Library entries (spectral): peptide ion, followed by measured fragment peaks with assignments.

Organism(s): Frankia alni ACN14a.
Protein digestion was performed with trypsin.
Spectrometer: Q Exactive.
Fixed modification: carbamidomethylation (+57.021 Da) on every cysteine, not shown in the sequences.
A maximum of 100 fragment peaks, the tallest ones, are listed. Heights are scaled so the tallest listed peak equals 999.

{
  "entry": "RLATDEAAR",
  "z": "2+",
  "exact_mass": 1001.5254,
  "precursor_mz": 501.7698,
  "mzs": [70.066, 84.081, 110.072, 112.087, 115.087, 125.504, 129.102, 143.082, 147.114, 157.109, 158.093, 175.119, 197.104, 217.179, 242.187, 261.156, 317.193, 330.693, 373.729, 391.192, 437.221, 446.236, 459.600, 459.935, 469.222, 480.762, 492.765, 493.260, 496.625, 496.959, 557.305, 618.361, 643.352, 646.385, 665.890, 686.346, 725.431, 733.350, 757.388, 800.429, 828.424, 829.438, 843.434, 846.436, 943.491],
  "intensities": [185, 199, 59, 215, 280, 72, 394, 346, 64, 88, 174, 999, 79, 93, 51, 245, 90, 412, 57, 77, 97, 243, 479, 181, 65, 60, 64, 614, 300, 155, 250, 140, 170, 251, 69, 97, 55, 58, 60, 160, 241, 92, 182, 195, 55],
  "ann": ["", "", "", "imm. R-NH3", "", "", "", "", "", "y1-H2O+", "y1-NH3+", "y1+", "", "", "", "", "y3+", "", "", "", "", "y4+", "", "", "", "", "parent-H2O++", "parent-NH3++", "", "", "b5+", "", "", "", "", "b6+", "", "y7+", "b7+", "a8+", "b8+", "", "", "y8+", ""]
}
Estimated confidence: confident

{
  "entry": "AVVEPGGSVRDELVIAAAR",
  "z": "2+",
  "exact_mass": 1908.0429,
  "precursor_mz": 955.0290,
  "mzs": [158.092, 171.113, 175.119, 201.123, 215.139, 232.075, 238.826, 246.156, 270.182, 300.166, 310.114, 387.186, 388.228, 399.225, 420.191, 438.192, 501.315, 607.357, 618.285, 656.325, 694.344, 704.865, 713.464, 731.370, 747.407, 755.921, 793.916, 802.408, 805.423, 820.434, 842.514, 843.506, 873.441, 890.473, 934.010, 940.507, 945.446, 946.026, 947.008, 947.511, 957.529, 974.489, 989.438, 1067.552, 1103.543, 1178.206, 1196.600, 1204.584, 1280.691, 1333.609, 1408.750, 1417.714, 1462.660, 1493.807, 1521.820, 1592.848, 1734.941, 1752.966],
  "intensities": [27, 91, 218, 14, 14, 20, 29, 68, 92, 17, 14, 15, 18, 24, 14, 14, 21, 16, 26, 53, 18, 20, 67, 18, 159, 925, 16, 43, 23, 26, 97, 19, 61, 999, 48, 23, 21, 163, 16, 68, 26, 63, 26, 85, 46, 24, 65, 49, 19, 58, 27, 20, 18, 143, 49, 18, 104, 20],
  "ann": ["y1-NH3+", "b2+", "y1+", "", "", "", "", "y2+", "b3+", "y3-NH3+", "", "", "y4+", "b4+", "", "", "y5+", "", "", "", "", "b14++", "y7+", "", "y15-NH3++", "y15++", "", "", "", "y16++", "y8+", "", "", "", "", "y9-NH3+", "", "parent-H2O++", "", "", "y9+", "", "", "b11+", "", "", "b12+", "", "", "", "b14+", "", "", "y15-NH3+", "b15+", "b16+", "b18+", ""]
}
Estimated confidence: confident

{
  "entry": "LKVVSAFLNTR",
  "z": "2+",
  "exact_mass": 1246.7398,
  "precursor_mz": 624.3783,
  "mzs": [102.056, 110.072, 115.087, 120.081, 127.087, 129.102, 130.066, 136.076, 143.118, 145.097, 147.113, 155.081, 157.097, 159.092, 169.097, 169.133, 171.149, 173.092, 175.119, 183.149, 185.129, 187.071, 197.129, 197.165, 199.144, 201.123, 210.160, 215.140, 219.149, 225.123, 225.159, 227.137, 228.170, 238.155, 239.095, 240.134, 242.186, 256.165, 258.146, 259.142, 276.163, 303.214, 304.163, 306.144, 313.259, 323.244, 324.230, 327.239, 341.255, 354.165, 355.234, 373.183, 390.212, 412.328, 440.322, 442.268, 477.740, 503.294, 536.271, 553.311, 567.836, 569.800, 580.341, 615.857, 627.316, 650.363, 664.371, 684.831, 706.926, 707.429, 720.929, 721.405, 735.355, 770.362, 780.351, 784.889, 785.411, 790.404, 791.417, 804.969, 805.471, 808.432, 858.420, 889.481, 890.482, 899.415, 907.500, 937.452, 976.451, 988.555, 989.546, 998.480, 1006.568],
  "intensities": [34, 43, 10, 81, 15, 999, 10, 25, 13, 16, 15, 21, 24, 17, 20, 12, 29, 20, 77, 43, 22, 11, 47, 31, 29, 13, 15, 12, 20, 21, 21, 20, 10, 16, 13, 12, 300, 164, 12, 12, 16, 14, 24, 12, 12, 69, 18, 42, 191, 17, 99, 16, 25, 17, 38, 11, 17, 31, 42, 44, 80, 33, 12, 48, 28, 84, 15, 11, 12, 14, 31, 125, 41, 19, 17, 19, 15, 12, 13, 13, 15, 411, 12, 11, 11, 16, 510, 12, 14, 11, 12, 24, 595],
  "ann": ["", "", "", "imm. F", "", "", "", "", "", "", "", "", "", "", "", "", "internal VV-CO", "", "y1+", "", "", "", "", "", "internal VV", "", "", "", "", "", "b2-NH3+", "", "internal KV", "", "", "internal VSA-H2O", "b2+", "", "internal VSA", "y2-NH3+", "y2+", "", "", "internal SAF", "a3+", "b3-H2O+", "b3-NH3+", "internal KVV", "b3+", "", "", "y3-NH3+", "y3+", "a4+", "b4+", "", "", "y4+", "", "", "y10++", "", "", "", "", "y5+", "", "", "", "", "", "y6+", "", "", "", "", "", "", "", "", "", "y7+", "", "y8-H2O+", "y8-NH3+", "", "y8+", "", "", "y9-H2O+", "y9-NH3+", "", "y9+"]
}
Estimated confidence: confident

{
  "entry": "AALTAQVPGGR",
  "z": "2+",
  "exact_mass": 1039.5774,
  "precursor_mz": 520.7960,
  "mzs": [72.082, 84.045, 86.072, 86.097, 87.080, 101.072, 102.055, 110.072, 112.087, 115.087, 120.081, 129.103, 130.087, 143.082, 143.118, 145.061, 145.097, 149.045, 157.134, 167.056, 168.055, 169.097, 171.113, 171.150, 173.056, 173.093, 175.119, 185.128, 187.144, 197.128, 199.144, 200.103, 211.144, 214.118, 215.139, 226.119, 229.130, 244.129, 256.165, 268.166, 281.051, 286.176, 289.161, 297.157, 298.168, 299.062, 301.060, 301.150, 307.175, 315.167, 322.187, 326.182, 339.203, 344.977, 345.972, 357.213, 360.029, 369.188, 386.215, 393.224, 410.241, 414.233, 416.037, 416.725, 417.034, 428.250, 433.676, 440.753, 453.181, 462.191, 467.698, 468.191, 472.254, 476.702, 485.283, 505.275, 506.275, 512.289, 538.297, 556.313, 581.784, 595.332, 596.320, 613.342, 617.300, 649.828, 650.335, 651.842, 652.823, 667.355, 676.341, 684.379, 688.340, 768.405, 785.426, 795.409, 841.380, 847.376, 898.512, 983.449],
  "intensities": [86, 52, 28, 999, 56, 75, 96, 79, 36, 194, 40, 55, 31, 313, 34, 27, 45, 57, 365, 110, 28, 29, 33, 43, 49, 72, 148, 199, 88, 70, 35, 71, 124, 29, 161, 45, 42, 42, 216, 99, 30, 41, 36, 97, 29, 255, 129, 80, 28, 40, 74, 39, 123, 39, 47, 121, 44, 150, 891, 249, 57, 29, 40, 41, 42, 28, 47, 46, 33, 35, 34, 30, 68, 57, 362, 33, 35, 36, 32, 35, 36, 57, 107, 438, 44, 30, 57, 43, 113, 31, 28, 578, 155, 31, 599, 36, 29, 28, 83, 70],
  "ann": ["imm. V", "imm. Q-NH3", "", "imm. L/I", "", "imm. Q", "", "", "imm. R-NH3", "a2+", "", "", "", "b2+", "", "", "internal TA-CO", "", "internal AL-CO", "", "", "", "", "", "", "internal TA", "y1+", "internal AL", "internal LT-CO", "internal VP", "", "internal AQ", "", "", "internal LT", "", "", "", "b3+", "internal ALT-H2O", "", "internal ALT", "y3+", "", "", "", "", "internal TAQ", "y6++", "", "", "", "b4-H2O+", "", "", "b4+", "", "y4-NH3+", "y4+", "", "b5-H2O+", "internal LTAQ", "", "", "", "b5+", "", "y9-H2O++", "", "", "", "", "", "", "y5+", "", "", "", "b6-H2O+", "b6+", "", "", "y6-NH3+", "y6+", "", "", "", "", "", "y7-NH3+", "", "y7+", "", "y8-NH3+", "y8+", "", "", "", "y9+", ""]
}
Estimated confidence: confident